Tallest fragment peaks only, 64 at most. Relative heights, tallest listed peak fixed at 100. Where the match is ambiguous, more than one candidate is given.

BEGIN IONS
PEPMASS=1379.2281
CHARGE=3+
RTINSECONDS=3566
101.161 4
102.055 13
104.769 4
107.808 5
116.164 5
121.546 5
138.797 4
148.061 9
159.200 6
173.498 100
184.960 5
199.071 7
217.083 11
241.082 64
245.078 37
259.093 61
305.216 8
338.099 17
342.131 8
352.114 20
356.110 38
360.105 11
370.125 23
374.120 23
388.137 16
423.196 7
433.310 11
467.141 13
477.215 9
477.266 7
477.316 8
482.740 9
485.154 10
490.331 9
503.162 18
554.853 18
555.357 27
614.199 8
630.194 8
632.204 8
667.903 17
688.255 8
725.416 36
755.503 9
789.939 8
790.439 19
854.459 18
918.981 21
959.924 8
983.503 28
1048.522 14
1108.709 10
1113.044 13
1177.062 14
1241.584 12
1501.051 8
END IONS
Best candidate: [+304.2071]-KK[+304.2071]NEPEDEEEEEEEEEEEDDEEEEEDEE (90%)
Mods: a TMTpro tag on the N-terminus and a TMTpro tag on K2 | Calculated monoisotopic mass: 4134.6701 Da | Error: -1.8 ppm | Cleavages seen: 12 of 27 | Source protein: High mobility group protein B2 (Hmgb2, P30681) | Position in protein: 183-210 | Species: Mus musculus | Measured neutral mass: 4134.662 Da | Residues the ladder does not order: K2-N3, P5-E6, E16-E27
Fragment matches: 102.055 imm. E; 148.061 y1; 259.093 y2-18; 305.216 tag ion; 342.131 internal PED; 360.105 internal EDD; 370.125 internal EEE-18; 374.120 y3-18; 388.137 internal EEE; 433.310 b1; 490.331 b3^2+; 503.162 y4-18; 554.853 b4^2+; 632.204 y5-18; 667.903 b6^2+; 725.416 b7^2+; 789.939 b8^2+; 854.459 b9^2+; 918.981 b10^2+; 983.503 b11^2+; 1108.709 b4; 1177.062 b14^2+; 1241.584 b15^2+

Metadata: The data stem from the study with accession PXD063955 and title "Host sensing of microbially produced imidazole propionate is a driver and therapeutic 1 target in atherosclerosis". Organism(s): Mus musculus. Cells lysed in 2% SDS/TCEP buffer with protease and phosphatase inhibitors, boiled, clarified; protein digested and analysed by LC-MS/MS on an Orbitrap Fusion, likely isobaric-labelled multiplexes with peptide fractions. The protein sample was treated with trypsin for digestion. Fragmentation: HCD; instrument: Orbitrap Fusion.